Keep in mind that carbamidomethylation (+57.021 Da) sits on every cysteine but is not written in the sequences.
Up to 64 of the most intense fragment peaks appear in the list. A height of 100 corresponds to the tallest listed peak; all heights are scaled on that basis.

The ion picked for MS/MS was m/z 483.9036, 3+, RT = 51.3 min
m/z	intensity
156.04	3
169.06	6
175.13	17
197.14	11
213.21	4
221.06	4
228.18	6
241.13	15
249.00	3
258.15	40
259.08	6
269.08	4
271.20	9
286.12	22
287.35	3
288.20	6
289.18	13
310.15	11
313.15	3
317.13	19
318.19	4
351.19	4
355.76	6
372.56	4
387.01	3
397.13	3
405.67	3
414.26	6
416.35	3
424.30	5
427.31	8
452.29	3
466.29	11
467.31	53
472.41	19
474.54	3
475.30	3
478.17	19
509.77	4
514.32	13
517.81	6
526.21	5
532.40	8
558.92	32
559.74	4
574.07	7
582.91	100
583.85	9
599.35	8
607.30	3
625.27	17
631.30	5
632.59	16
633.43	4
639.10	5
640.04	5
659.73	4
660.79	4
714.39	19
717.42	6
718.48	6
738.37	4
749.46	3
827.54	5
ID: WVTTMSLGFDHR - 99%
Formula: C65H96N18O18S
Precursor error: +1.3 ppm
Matched intensity: 37%
Bonds covered: 7 of 11
Observed mass: 1448.689 Da
Order taken from the database: T4-M5, S6-L7, G8-F9, D10-H11
Peak annotations: {"175.13": "y1", "258.15": "a2", "286.12": "b2", "310.15": "b5²⁺", "427.31": "y3", "478.17": "p-H2O³⁺", "532.40": "y9²⁺", "582.91": "y10²⁺", "631.30": "y5", "632.59": "y11²⁺"}

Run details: Taxon: Cutibacterium granulosum DSM 20700. The proteins were cleaved with trypsin. Fragmentation was carried out by CID, with Orbitrap Fusion Lumos as the instrument. Low-resolution MS/MS; allow 0.5 m/z on fragment masses.